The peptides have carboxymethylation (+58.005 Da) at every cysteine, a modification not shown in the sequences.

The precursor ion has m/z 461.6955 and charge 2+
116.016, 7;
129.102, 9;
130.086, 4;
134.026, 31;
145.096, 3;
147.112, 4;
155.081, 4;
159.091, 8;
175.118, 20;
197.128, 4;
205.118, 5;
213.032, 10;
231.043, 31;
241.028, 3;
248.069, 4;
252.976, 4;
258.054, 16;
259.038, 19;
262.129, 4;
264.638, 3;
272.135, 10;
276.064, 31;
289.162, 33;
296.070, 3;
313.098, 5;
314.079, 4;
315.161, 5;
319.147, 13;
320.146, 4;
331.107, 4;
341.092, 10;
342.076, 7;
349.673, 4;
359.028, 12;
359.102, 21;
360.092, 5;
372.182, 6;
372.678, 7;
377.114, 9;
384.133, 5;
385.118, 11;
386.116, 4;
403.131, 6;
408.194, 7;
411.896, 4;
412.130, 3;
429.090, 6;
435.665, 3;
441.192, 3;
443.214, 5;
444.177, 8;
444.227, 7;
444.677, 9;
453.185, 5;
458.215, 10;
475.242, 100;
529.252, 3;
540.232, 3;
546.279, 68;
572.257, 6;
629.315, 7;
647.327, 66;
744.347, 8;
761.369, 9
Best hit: CNTAWNR
Confidence: 0.99
Mods: only the fixed ones
Formula: C37H55N13O13S
Precursor error: +0.2 ppm
Explained intensity: 66%
Cleavages seen: 6 of 6
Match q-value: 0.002
Measured neutral mass: 921.376 Da
Order not fixed by the main ion series: none
Peak annotations:
a1	134.026
immonium W	159.091
y1	175.118
a2	248.069
b2-H2O	258.054
b2-NH3	259.038
y2-NH3	272.135
b2	276.064
y2	289.162
y5-H2O²⁺	315.161
b3-H2O	359.102
y6-H2O²⁺	372.182
y6-NH3²⁺	372.678
b3	377.114
precursor-NH3²⁺	453.185
y3-NH3	458.215
y3	475.242
y4-NH3	529.252
y4	546.279
y5-H2O	629.315
y5	647.327
y6-NH3	744.347
y6	761.369

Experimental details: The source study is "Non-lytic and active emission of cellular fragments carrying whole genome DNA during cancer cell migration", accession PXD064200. Source organism: Mus musculus. Proteins were digested with trypsin. Analysis was carried out on Orbitrap Fusion.